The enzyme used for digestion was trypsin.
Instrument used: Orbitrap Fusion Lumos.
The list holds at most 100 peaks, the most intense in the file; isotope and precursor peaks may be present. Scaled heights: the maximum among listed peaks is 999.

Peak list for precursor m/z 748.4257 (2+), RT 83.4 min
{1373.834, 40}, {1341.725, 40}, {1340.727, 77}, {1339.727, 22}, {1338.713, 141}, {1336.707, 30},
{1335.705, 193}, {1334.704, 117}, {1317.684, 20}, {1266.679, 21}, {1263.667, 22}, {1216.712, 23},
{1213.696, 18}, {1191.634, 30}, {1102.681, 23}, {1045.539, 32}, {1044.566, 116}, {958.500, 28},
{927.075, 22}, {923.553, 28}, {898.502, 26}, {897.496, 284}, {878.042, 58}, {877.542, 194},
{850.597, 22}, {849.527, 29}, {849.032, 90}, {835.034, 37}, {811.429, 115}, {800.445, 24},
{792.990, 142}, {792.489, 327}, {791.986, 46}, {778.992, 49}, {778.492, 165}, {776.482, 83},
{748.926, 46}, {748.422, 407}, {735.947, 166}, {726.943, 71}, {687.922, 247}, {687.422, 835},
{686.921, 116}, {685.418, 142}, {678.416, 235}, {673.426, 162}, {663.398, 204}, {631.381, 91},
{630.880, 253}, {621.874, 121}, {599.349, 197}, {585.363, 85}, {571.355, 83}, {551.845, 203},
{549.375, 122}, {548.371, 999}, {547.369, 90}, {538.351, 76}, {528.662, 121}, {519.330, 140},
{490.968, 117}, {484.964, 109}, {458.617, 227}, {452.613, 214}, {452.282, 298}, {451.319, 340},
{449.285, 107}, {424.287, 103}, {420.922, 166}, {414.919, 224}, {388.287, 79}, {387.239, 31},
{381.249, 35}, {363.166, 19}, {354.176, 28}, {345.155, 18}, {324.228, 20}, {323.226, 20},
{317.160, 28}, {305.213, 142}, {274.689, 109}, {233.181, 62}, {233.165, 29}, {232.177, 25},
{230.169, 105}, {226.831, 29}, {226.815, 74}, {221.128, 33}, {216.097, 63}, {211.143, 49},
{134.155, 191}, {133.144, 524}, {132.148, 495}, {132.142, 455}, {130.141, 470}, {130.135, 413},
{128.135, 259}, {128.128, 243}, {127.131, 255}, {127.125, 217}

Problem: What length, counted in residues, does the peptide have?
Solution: It contains 7 residues.

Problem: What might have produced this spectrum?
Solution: (tmtpro)-FFPDFSK(tmtpro) [near certain, 99%]

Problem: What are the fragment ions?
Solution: y1+ = 451.319 | y2+ = 538.351 | y3+ = 685.418 | y4+ = 800.445 | y5+ = 897.496 | y6+ = 1044.566 | b1+ = 452.282 | b2+ = 599.349 | b4+ = 811.429 | b5+ = 958.500 | b6+ = 1045.539 | a1+ = 424.287 | a2+ = 571.355 | precursor++ = 748.422 | intact tag = 305.213 | reporter = 127.125 | reporter = 127.131 | reporter = 128.128 | reporter = 128.135 | reporter = 130.135 | reporter = 130.141 | reporter = 132.142 | reporter = 132.148 | reporter = 133.144 | reporter = 134.155 | precursor++ iso1 = 748.926 | y5+ iso1 = 898.502